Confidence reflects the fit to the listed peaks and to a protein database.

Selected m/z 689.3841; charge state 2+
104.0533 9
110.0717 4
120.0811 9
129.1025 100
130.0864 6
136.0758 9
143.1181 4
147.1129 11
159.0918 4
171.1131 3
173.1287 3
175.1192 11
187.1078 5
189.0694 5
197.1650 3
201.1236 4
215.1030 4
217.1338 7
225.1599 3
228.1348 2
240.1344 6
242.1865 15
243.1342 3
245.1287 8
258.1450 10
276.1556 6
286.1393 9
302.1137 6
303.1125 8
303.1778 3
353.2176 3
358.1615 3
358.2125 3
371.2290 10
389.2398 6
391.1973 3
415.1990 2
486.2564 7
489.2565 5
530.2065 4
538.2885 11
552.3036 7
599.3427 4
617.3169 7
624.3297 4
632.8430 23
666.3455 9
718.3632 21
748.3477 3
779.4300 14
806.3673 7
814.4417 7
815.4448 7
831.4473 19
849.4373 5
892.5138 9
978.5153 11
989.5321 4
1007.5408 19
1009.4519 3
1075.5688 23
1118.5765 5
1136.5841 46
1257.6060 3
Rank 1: LKEDILNYLEK, 99%
Elemental formula: C63H104N14O20
Calculated mass: 1376.7551 Da
Precursor mass error: -1.1 ppm
Source protein: Lipoamide acyltransferase component of branched-chain alpha-keto acid dehydrogenase complex, mitochondrial (DBT, P11182)
Position in protein: 201-211
Species: Homo sapiens
Order not shown by the fragments: none
Assigned peaks:
- 129.10: y1-H2O
- 130.09: y1-NH3
- 136.08: Imm-Y
- 147.11: y1
- 225.16: b2-NH3
- 242.19: b2
- 258.15: y2-H2O
- 276.16: y2
- 353.22: b3-H2O
- 358.16: int EDI
- 371.23: b3
- 389.24: y3
- 391.20: int LNY
- 486.26: b4
- 552.30: y4
- 599.34: b5
- 624.33: y10-NH3^2+
- 632.84: y10^2+
- 666.35: y5
- 779.43: y6
- 892.51: y7
- 989.53: b8
- 1007.54: y8
- 1118.58: y9-H2O
- 1136.58: y9
Another precursor seems to contribute: MGNPFLTQWQR (2+, m/z 689.34): y1 175.12, b2 189.07, b3 303.11, y2 303.18, y3 489.26, y4 617.32, y5 718.36, y6 831.45, y7 978.52, y8 1075.57

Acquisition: Species: Homo sapiens. Sample conditions: material: kidney tissue; method: LC-MS/MS, Q Exactive HF. The experiment used HCD for fragmentation.